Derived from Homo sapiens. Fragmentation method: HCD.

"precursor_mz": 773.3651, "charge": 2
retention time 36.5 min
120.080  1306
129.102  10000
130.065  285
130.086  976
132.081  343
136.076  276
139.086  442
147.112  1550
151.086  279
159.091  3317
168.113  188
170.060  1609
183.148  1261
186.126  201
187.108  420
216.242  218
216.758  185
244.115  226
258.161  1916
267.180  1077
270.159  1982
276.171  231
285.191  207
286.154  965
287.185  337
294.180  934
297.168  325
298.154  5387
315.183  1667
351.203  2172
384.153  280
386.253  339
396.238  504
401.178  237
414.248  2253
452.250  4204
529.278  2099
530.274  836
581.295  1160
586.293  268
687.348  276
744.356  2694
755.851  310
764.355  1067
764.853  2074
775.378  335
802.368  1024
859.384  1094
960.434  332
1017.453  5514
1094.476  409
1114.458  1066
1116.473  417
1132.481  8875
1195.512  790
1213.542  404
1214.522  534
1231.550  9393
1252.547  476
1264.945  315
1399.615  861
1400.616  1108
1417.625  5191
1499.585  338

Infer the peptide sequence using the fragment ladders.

Taking the precursor at m/z 773.3651 with its charge of 2+, we get a neutral mass of 1544.716 Da.

Beginning at water plus a proton (19.018), read the y ions from the C-terminus:
y1 147.112: +128.094 = K
y2 294.180: +147.068 = F
y3 351.203: +57.023 = G
y4 452.250: +101.047 = T
y5 581.295: +129.045 = E
y6 744.356: +163.061 = Y
y7 859.384: +115.028 = D
y8 960.434: +101.050 = T
y9 1017.453: +57.019 = G
y10 1132.481: +115.028 = D
y11 1231.550: +99.069 = V
y12 1417.625: +186.075 = W
From the last y ion to the whole peptide (MH+): 128.10 = K

b ions in order from the N-terminus, measured from a proton (1.007):
b2 315.183: +314.176 = a mass that would fit K + W
b3 414.248: +99.065 = V
b4 529.278: +115.030 = D
b5 586.293: +57.015 = G
b6 687.348: +101.055 = T
b7 802.368: +115.020 = D
b9 1094.476: +292.108 = a mass that would fit E + Y
b10 1195.512: +101.036 = T
b11 1252.547: +57.035 = G
b12 1399.615: +147.068 = F
Step from the last b ion to MH+ less water: 128.10 = K

Assigned peptide KWVDGTDYETGFK, theoretical mass 1544.715 Da.

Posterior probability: 0.99
Fragment matches: imm. F (120.080); y1-H2O (129.102); y1-NH3 (130.086); imm. Y (136.076); y1 (147.112); imm. W (159.091); internal-WV-CO (258.161); y2-H2O (276.171); internal-WV (286.154); a2 (287.185); y2 (294.180); b2-H2O (297.168); b2-NH3 (298.154); b2 (315.183); y3 (351.203); a3 (386.253); b3-H2O (396.238); b3 (414.248); y4 (452.250); b4 (529.278); y5 (581.295); b5 (586.293); b6 (687.348); y6 (744.356); parent-H2O^2 (764.355); parent-NH3^2 (764.853); b7 (802.368); y7 (859.384); y8 (960.434); y9 (1017.453); b9 (1094.476); y10-H2O (1114.458); y10 (1132.481); b10 (1195.512); y11-H2O (1213.542); y11-NH3 (1214.522); y11 (1231.550); b11 (1252.547); b12 (1399.615); y12-NH3 (1400.616); y12 (1417.625)